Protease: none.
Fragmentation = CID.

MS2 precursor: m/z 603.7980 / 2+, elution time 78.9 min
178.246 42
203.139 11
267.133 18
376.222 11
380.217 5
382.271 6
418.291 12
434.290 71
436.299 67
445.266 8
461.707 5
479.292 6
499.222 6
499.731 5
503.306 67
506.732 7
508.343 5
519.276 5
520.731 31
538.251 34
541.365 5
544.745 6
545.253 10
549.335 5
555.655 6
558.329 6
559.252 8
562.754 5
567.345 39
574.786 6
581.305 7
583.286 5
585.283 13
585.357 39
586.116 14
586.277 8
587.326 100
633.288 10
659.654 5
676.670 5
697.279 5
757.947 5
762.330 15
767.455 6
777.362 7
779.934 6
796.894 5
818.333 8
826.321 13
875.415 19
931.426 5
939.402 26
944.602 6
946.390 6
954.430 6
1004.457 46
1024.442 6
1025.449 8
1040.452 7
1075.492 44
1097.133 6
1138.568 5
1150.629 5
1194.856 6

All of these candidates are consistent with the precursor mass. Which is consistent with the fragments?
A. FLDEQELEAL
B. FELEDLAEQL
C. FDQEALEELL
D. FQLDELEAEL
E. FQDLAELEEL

FLDEQELEAL, candidate A.

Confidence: 0.90
Other contenders: PDTYADVIEAL, 0.10
Peak annotations, taking the likeliest candidate:
mz,ion
1004.457,b(8)
1075.492,b(9)
875.415,b(7)
762.330,b(6)
203.139,y(2)
633.288,b(5)
445.266,y(4)